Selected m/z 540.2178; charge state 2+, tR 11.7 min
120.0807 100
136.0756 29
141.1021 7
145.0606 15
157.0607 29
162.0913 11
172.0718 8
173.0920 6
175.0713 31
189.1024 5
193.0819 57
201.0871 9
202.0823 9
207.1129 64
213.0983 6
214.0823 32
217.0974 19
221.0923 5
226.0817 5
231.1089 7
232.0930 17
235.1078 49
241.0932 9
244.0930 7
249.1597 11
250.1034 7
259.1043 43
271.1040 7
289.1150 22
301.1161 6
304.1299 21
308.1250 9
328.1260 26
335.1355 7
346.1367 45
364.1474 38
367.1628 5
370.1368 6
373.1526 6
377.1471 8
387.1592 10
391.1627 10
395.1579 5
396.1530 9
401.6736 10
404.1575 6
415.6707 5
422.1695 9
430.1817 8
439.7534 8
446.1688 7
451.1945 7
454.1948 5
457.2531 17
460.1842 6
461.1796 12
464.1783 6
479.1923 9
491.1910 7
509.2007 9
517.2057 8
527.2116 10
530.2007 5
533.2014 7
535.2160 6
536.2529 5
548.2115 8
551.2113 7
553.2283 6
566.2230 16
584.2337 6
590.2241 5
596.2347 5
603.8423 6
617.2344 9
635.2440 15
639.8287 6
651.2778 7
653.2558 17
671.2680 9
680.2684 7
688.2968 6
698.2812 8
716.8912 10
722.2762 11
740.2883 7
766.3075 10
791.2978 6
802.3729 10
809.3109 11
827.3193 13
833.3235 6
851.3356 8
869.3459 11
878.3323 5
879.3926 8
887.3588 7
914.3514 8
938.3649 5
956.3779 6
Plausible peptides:
1. FSSSSGYGGGSS (almost certain)
Modified residues: none
Chemical formula: C44H62N12O20
Monoisotopic mass: 1078.4203 Da
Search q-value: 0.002
Organism: Homo sapiens
Peptide ends: one end was not made by the enzyme
Residues the ladder does not order: F1-S2
Annotation:
- immonium F, 120.0807
- a2, 207.1129
- y2, 193.0819
- b2, 235.1078
- y5-H2O, 346.1367
- internal GGGS, 259.1043
- y5, 364.1474
- y2-H2O, 175.0713
- immonium Y, 136.0756
- y4-H2O, 289.1150
- b3-H2O, 304.1299
- b2-H2O, 217.0974
- y3-H2O, 232.0930
- y8-H2O, 653.2558
- y7-H2O, 566.2230
- internal SG, 145.0606
- y10-H2O, 827.3193
- b10-H2O, 869.3459
- y6, 527.2116
- b4-H2O, 391.1627
- internal SGY, 308.1250
- y6-H2O, 509.2007
- y8, 671.2680
- internal GGS, 202.0823
- b7-H2O, 698.2812
- y11-H2O, 914.3514
- internal GGG, 172.0718
- internal GYGG, 335.1355
- y3, 250.1034
- b10, 887.3588
- y9-H2O, 740.2883
- b6-H2O, 535.2160
- b11-H2O, 956.3779
- y7, 584.2337
- b6, 553.2283
- internal GY, 221.0923
- internal SSGY, 395.1579

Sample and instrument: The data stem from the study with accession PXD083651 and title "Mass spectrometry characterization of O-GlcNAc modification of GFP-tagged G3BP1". Organisms in this study: Homo sapiens and Rattus norvegicus. Experimental condition: strain: H9c2; material: cardiomyoblast cells, GFP-Trap eluate gel band; genotype: overexpression of human EGFP-G3BP1 (adenovirus); dose: MOI 50; time: 24 h after transduction; medium: DMEM with 10% fetal bovine serum; extract: GFP-Trap pull-down, in-gel trypsin digest; fraction: gel bands a-b (~79 kDa doublet). Enzyme used for proteolysis: trypsin. Acquisition details: instrument Orbitrap Fusion Lumos, fragmentation HCD.